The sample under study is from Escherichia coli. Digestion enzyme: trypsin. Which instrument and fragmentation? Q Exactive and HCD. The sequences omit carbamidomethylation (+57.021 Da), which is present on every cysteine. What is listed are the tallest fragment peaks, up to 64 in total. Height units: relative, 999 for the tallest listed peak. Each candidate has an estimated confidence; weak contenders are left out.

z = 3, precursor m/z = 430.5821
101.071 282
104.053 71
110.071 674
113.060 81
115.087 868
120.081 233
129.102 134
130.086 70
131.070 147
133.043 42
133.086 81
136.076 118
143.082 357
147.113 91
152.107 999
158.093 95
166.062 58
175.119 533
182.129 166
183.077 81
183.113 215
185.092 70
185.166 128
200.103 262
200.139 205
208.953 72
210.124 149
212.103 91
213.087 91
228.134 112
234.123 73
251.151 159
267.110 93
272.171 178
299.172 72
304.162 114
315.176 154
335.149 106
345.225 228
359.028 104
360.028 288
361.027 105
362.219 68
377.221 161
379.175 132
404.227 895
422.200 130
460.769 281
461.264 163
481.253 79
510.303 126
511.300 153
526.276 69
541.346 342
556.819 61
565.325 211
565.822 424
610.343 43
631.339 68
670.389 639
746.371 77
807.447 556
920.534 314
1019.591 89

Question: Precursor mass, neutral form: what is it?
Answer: That works out to 1288.724 Da: (m/z − 1.00728) × 3.

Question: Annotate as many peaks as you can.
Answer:
y1 +R: 175.119
y3 +GI: 345.225
y4 +K[+68.0262]: 541.346
y5 +E: 670.389
y6 +H: 807.447
y6++: 404.227
y7 +L: 920.534
y7++: 460.769
y8 +V: 1019.591
y8++: 510.303
b2 +AA: 143.082
y1-NH3: 158.093
y9-H2O++: 565.325
y9-NH3++: 565.822
a2: 115.087
AQ internal: 200.103
QV-CO internal: 200.139
QV internal: 228.134
LH internal: 251.151
HE internal: 267.110
AQV internal: 299.172
immonium Q: 101.071
immonium H: 110.071

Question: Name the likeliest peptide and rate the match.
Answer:
#1 AAQVLHEK[+68.0262]GIR	0.99

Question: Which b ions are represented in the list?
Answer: b2.

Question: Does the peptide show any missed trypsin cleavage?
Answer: No, none.

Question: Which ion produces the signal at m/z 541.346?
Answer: The ion observed at m/z 541.346 is y4. It represents the last 4 residues (KGIR), charge 1+.